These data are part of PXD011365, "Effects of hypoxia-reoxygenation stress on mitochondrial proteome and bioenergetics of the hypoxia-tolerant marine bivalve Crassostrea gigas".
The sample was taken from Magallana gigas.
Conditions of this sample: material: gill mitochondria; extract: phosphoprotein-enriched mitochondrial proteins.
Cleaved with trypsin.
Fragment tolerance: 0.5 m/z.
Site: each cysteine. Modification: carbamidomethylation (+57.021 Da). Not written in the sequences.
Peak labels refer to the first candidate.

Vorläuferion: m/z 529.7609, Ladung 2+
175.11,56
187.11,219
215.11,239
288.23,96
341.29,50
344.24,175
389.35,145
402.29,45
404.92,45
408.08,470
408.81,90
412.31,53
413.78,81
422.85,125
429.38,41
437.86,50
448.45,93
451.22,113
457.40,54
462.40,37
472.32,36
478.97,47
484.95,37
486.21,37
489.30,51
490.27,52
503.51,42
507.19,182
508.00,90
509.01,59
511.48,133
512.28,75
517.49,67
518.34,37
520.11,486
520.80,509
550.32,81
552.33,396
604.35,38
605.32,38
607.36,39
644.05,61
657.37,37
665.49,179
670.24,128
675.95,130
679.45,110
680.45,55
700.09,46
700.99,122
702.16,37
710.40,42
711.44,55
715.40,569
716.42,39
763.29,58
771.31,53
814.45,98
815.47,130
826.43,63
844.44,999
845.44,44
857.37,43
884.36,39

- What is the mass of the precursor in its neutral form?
  (m/z − 1.00728) × 2 = 1057.507 Da.

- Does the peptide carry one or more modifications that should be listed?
  Nope.

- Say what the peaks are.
  844.44 y6
715.40 y5
520.80 parent-18(2+)
552.33 y4
215.11 b2
187.11 a2
507.19 b4
344.24 b3
389.35 y3
670.24 b5
422.85 y6(2+)
288.23 y2
413.78 y6-18(2+)
826.43 y6-18
175.11 y1
771.31 b6
489.30 b4-18
845.44 y6 M+1
884.36 b7
716.42 y5 M+1
472.32 y7(2+)

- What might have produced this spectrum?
  DVEYYTLR
Reliability: almost certain, 99%

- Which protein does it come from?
  Protein dcd1A (CGI_10019821, K1QE85), residues 642 to 649 (other genes whose proteins hold it: 2).

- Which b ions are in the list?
  b2, b3, b4, b5, b6 and b7.

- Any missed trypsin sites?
  Missed cleavages: none.